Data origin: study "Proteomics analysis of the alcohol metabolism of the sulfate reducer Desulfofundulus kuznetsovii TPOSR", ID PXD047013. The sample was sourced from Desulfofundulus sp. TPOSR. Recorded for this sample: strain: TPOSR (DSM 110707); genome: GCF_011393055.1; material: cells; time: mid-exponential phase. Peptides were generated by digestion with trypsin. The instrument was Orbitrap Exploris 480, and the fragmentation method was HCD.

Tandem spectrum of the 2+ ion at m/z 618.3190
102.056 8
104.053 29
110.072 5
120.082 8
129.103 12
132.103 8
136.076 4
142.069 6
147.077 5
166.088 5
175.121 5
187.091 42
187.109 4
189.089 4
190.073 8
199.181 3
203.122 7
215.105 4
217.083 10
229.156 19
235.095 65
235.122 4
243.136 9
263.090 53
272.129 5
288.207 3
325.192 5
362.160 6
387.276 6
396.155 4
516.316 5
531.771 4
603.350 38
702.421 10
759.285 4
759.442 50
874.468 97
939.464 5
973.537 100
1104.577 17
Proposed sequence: MMVDGVSEVLR
Est. probability: 0.90
Molecular formula: C51H90N14O17S2
Calculated mass: 1234.6050 Da
Intensity explained: 76%
Bonds covered: 10 of 10
Precursor neutral mass: 1234.623 Da
Specificity: one end was not made by the enzyme
Peak annotations: imm E = 102.056, imm M = 104.053, y1 = 175.121, int(VS) = 187.109, int(SE-CO) = 189.089, int(VD) = 215.105, int(SE) = 217.083, a2 = 235.095, b2 = 263.090, int(VDG) = 272.129, y2 = 288.207, b3 = 362.160, y3 = 387.276, y4 = 516.316, y5 = 603.350, y6 = 702.421, y7 = 759.442, y8 = 874.468, y9 = 973.537, y10 = 1104.577